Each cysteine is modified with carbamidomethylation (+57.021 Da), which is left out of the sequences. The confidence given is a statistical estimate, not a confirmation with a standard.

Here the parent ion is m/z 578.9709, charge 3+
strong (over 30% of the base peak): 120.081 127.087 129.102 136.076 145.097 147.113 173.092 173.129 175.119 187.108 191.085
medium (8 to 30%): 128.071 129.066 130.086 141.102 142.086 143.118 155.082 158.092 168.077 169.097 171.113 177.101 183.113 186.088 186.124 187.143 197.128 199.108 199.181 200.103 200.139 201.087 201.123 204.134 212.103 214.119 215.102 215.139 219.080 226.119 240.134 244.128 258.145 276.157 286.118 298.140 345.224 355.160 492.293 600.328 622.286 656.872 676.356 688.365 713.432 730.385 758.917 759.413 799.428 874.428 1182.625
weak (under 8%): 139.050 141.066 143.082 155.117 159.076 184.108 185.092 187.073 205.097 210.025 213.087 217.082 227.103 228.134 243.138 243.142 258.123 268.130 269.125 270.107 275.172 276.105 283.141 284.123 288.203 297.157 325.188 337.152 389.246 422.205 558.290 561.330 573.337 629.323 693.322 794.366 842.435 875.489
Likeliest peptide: M(+15.99)AGFLSENRPVQTLR, 99%
Modified residues: oxidation on M1
Formula: C74H123N23O23S
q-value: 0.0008
Stretches of unproven order: M1-A2, S6-E7, N8-R9, P10-Q12
Peak identities:
  120.081 immonium F
  155.082 b2-CH4SO
  158.092 y1-NH3
  175.119 y1
  186.124 y3-H2O++
  191.085 a2
  212.103 b3-CH4SO
  219.080 b2
  276.105 b3
  288.203 y2
  325.188 internal PVQ
  389.246 y3
  492.293 y8++
  600.328 y10++
  656.872 y11++
  713.432 y6
  758.917 y13++
  759.413 y13++ isotope
  1182.625 y10-NH3

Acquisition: Protease for the digest: trypsin. For these spectra the fragmentation method was HCD.